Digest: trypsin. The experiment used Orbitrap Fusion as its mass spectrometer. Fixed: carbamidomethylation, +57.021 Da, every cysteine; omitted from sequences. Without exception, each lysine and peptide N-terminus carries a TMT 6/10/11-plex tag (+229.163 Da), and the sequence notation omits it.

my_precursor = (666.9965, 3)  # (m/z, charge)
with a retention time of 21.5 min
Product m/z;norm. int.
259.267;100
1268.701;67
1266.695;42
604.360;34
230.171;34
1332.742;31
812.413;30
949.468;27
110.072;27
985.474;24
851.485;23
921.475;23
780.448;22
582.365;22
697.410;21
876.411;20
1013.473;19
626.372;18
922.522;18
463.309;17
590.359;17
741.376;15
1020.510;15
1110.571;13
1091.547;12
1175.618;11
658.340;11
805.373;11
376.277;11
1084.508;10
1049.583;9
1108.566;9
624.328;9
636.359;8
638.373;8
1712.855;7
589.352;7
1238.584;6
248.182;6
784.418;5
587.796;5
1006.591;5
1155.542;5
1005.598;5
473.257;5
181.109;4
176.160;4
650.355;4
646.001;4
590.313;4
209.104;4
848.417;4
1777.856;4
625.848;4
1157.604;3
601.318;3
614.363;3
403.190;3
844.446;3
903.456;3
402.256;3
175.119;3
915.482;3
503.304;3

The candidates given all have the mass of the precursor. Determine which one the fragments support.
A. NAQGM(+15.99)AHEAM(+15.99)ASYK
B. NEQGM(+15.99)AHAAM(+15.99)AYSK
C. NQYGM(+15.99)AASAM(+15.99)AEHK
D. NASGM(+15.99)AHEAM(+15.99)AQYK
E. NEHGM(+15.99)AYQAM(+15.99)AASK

B. The b and y ion matches total 7 for A, 14 for B, 1 for C, 1 for D and 3 for E.

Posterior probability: 99%
Identified fragments:
mz,ion
376.28,y(1)
463.31,y(2)
626.37,y(3)
697.41,y(4)
844.45,y(5)
915.48,y(6)
473.26,b(2)
601.32,b(3)
658.34,b(4)
805.37,b(5)
876.41,b(6)
1013.47,b(7)
1084.51,b(8)
1155.54,b(9)
780.45,y(5)-CH4SO
851.49,y(6)-CH4SO
922.52,y(7)-CH4SO
741.38,b(5)-CH4SO
812.41,b(6)-CH4SO
949.47,b(7)-CH4SO
1020.51,b(8)-CH4SO
1091.55,b(9)-CH4SO
1238.58,b(10)-CH4SO
848.42,a(6)
985.47,a(7)
110.07,imm(H)
230.17,whole tag